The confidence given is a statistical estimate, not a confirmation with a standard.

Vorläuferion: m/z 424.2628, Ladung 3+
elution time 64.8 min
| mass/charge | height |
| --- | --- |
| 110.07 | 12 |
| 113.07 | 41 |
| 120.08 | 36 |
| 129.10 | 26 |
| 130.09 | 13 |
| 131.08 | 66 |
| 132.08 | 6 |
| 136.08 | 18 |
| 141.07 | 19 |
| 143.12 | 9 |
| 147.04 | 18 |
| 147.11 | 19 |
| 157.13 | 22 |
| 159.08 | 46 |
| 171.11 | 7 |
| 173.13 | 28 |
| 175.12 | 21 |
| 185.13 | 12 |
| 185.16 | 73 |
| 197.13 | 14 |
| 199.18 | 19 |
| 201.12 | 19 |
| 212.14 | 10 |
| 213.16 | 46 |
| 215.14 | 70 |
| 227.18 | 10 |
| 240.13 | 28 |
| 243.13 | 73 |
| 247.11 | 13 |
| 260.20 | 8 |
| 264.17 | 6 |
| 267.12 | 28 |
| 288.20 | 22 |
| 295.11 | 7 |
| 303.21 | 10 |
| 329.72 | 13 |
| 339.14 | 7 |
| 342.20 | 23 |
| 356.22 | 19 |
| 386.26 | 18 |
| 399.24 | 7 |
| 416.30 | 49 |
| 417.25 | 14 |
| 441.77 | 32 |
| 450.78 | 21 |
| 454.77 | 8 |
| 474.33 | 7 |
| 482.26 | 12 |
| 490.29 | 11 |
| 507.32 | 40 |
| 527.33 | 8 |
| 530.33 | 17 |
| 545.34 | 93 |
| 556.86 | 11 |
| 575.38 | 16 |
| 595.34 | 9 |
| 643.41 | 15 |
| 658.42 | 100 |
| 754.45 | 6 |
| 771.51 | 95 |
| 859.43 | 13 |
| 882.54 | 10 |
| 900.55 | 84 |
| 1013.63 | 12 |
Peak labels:
  147.11 y1 +K
  303.21 y2 +R
  416.30 y3 +I
  545.34 y4 +E
  658.42 y5 +L
  329.72 y5++
  771.51 y6 +L
  386.26 y6++
  900.55 y7 +E
  450.78 y7++
  1013.63 y8 +L
  507.32 y8++
  556.86 y9++ +V
  159.08 b2 +GT
  129.10 y1-H2O
  130.09 y1-NH3
  527.33 y4-H2O
  264.17 y4-H2O++
  882.54 y7-H2O
  441.77 y7-H2O++
  141.07 b2-H2O
  240.13 b3-H2O
  482.26 b5-H2O
  595.34 b6-H2O
  131.08 a2
  173.13 internal TV-CO
  185.16 internal VL-CO
  199.18 internal LL-CO
  201.12 internal TV
  213.16 internal VL
  215.14 internal LE-CO
  227.18 internal LL
  243.13 internal LE
  342.20 internal VLE
  356.22 internal LEL
  399.24 internal EIR
Call: GTVLELLEIRK
Confidence in the match: confident, 99%
Modifications: none | Chemical formula: C57H103N15O17 | Precursor error: +0.7 ppm | Share of listed intensity explained: 75% | Precursor neutral mass: 1269.767 Da | Order not shown by the fragments: G1-T2

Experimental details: Proteolysis was carried out with trypsin. Note that the data were acquired on Orbitrap Exploris 480 with HCD fragmentation.